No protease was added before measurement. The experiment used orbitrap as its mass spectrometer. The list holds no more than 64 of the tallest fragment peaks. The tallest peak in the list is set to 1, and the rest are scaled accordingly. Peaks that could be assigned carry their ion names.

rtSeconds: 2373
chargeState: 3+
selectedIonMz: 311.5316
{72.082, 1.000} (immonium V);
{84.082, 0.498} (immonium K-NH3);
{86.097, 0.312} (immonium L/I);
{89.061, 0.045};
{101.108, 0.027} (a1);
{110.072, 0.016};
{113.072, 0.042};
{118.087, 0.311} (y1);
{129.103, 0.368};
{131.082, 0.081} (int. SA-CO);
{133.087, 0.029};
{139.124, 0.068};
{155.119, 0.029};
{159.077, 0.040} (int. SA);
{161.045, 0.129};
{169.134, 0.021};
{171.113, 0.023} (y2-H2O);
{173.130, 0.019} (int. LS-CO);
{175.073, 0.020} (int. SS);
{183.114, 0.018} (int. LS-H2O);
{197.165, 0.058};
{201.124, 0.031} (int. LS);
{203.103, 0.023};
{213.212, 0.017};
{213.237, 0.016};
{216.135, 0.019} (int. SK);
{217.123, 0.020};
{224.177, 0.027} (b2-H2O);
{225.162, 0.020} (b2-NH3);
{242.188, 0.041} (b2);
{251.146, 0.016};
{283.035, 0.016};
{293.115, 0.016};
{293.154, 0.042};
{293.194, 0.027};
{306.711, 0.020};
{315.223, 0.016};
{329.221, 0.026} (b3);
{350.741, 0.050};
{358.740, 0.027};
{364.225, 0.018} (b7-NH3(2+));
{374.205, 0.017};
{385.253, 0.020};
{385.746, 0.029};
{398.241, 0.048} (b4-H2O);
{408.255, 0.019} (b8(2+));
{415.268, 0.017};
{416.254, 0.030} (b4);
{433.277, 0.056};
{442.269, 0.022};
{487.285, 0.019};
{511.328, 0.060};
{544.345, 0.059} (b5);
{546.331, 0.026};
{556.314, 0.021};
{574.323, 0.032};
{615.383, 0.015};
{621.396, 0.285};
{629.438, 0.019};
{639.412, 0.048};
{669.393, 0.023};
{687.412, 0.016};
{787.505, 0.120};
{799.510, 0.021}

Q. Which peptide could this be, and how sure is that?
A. KLSSKLSAV
Match probability: 98%